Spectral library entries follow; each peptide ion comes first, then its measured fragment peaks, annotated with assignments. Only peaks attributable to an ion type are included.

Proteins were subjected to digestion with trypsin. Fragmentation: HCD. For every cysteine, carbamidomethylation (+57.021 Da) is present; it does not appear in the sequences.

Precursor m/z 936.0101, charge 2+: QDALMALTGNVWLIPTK
147.113(8.1) <y1>;199.107(7.4) <internal PT>;227.066(7.4) <b2-17>;244.093(26.3) <b2>;248.161(13.2) <y2>;297.118(10.8) <b3-18>;298.101(7.5) <b3-17>;300.154(11.7) <internal DAL>;
315.130(57.1) <b3>;327.204(6.2) <y3-18>;345.213(100.0) <y3>;400.217(6.8) <a4>;410.202(10.1) <b4-18>;411.187(22.9) <b4-17>;428.214(20.8) <b4>;458.296(19.3) <y4>;
542.231(11.7) <b5-17>;559.249(6.8) <b5>;571.386(7.2) <y5>;613.264(10.0) <b6-17>;757.460(12.3) <y6>;1027.587(16.0) <y9>;1128.643(25.3) <y10>;1241.727(18.6) <y11>;
1312.768(18.5) <y12>;1443.792(11.8) <y13>;1444.802(15.4) <y13+i>
Confidence in the match: very strong

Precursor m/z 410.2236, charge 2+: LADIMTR
157.133(45.7) <a2>;158.092(3.8) <y1-17>;175.119(15.0) <y1>;185.128(17.6) <b2>;187.071(3.7) <internal AD>;201.123(14.7) <internal DI-28>;229.117(6.2) <internal DI>;259.140(12.5) <y2-17>;
276.167(4.8) <y2>;300.155(17.9) <b3>;390.180(7.8) <y3-17>;407.206(24.2) <y3>;520.291(55.5) <y4>;618.291(5.2) <y5-17>;635.317(100.0) <y5>;706.354(65.0) <y6>
Confidence in the match: very strong